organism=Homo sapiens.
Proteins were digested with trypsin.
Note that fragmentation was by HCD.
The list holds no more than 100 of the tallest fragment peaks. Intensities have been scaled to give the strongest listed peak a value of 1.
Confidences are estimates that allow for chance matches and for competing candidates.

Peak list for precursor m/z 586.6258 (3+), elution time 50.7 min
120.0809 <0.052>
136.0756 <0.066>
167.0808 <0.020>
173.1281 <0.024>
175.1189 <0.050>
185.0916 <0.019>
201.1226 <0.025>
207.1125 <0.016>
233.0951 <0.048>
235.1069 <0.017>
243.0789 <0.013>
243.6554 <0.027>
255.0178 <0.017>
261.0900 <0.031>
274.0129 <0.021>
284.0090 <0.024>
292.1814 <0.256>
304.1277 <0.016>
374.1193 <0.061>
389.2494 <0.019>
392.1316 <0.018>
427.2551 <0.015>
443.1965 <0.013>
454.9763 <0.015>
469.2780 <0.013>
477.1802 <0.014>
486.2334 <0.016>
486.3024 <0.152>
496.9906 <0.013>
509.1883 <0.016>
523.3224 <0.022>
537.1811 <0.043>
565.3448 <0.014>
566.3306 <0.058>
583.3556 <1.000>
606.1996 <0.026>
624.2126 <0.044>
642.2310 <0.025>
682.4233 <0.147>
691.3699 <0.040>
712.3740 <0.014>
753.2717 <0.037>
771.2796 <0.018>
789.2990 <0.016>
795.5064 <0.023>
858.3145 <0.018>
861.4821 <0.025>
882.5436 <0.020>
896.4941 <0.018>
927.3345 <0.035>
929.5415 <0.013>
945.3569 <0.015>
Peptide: EMMYSFSSLVPPTIR
Match confidence: almost certain
Theoretical neutral mass: 1756.8528 Da
Precursor mass error: +1.6 ppm
Protein match: Protocadherin alpha-10 (PCDHA10, Q9Y5I2)
Fragment annotation: y5 (583.3556); y5 2+ (292.1814); y4 (486.3024); y6 (682.4233); immonium Y (136.0756); b3-H2O (374.1193); y5-NH3 (566.3306); immonium F (120.0809); y1 (175.1189); a2 (233.0951); b5-H2O (624.2126); b4-H2O (537.1811); b2 (261.0900); y4 2+ (243.6554); internal SL (201.1226); b5 (642.2310); internal SL-CO (173.1281); y7 (795.5064); y8 (882.5436); y3 (389.2494); b7-H2O (858.3145); b3 (392.1316); b6-H2O (771.2796); internal SF (235.1069); b6 (789.2990); internal SF-CO (207.1125); y5-H2O (565.3448); y4-NH3 (469.2780); b2-H2O (243.0789)